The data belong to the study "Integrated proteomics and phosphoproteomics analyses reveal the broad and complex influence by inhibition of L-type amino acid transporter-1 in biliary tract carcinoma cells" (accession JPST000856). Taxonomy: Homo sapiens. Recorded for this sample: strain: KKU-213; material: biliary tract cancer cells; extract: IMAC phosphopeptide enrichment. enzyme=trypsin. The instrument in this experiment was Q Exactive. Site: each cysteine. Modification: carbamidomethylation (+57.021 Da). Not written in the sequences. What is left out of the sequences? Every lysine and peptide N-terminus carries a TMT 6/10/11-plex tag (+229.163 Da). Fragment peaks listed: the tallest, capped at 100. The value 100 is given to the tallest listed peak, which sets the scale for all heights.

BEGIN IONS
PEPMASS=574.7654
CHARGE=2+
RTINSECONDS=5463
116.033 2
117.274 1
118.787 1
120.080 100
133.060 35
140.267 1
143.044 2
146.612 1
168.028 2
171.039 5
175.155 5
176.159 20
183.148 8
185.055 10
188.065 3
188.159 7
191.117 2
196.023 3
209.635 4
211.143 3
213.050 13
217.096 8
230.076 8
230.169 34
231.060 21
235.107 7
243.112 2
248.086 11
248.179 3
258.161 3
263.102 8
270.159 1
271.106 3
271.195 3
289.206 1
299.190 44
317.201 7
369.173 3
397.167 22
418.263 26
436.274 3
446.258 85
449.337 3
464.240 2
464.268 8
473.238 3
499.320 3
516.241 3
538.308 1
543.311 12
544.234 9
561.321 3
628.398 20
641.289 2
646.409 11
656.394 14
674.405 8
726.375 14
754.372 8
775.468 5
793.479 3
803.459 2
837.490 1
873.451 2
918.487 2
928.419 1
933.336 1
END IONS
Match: S[+79.9663]FPLFDN
Probability: 99%
Calculated mass: 1147.5154 Da | Matched intensity: 62% | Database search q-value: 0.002 | Protein match: Protein FAM83B (FAM83B, Q5T0W9) | Protein positions: 664-670 | Precursor neutral mass: 1147.516 Da | Residues the ladder does not order: none
Annotation:
120.080	immonium F
446.258	b2-H3PO4
133.060	y1
230.169	intact tag
397.167	b1
231.060	y2-NH3
726.375	a4
656.394	b4-H3PO4
543.311	b3-H3PO4
248.086	y2
544.234	b2
183.148	PL-CO internal
263.102	FD internal
754.372	b4
230.076	y2-H2O
235.107	FD-CO internal
211.143	PL internal
516.241	a2
473.238	PLFD internal
369.173	a1
116.033	y1-NH3
641.289	b3
918.487	b6-H3PO4
803.459	b5-H3PO4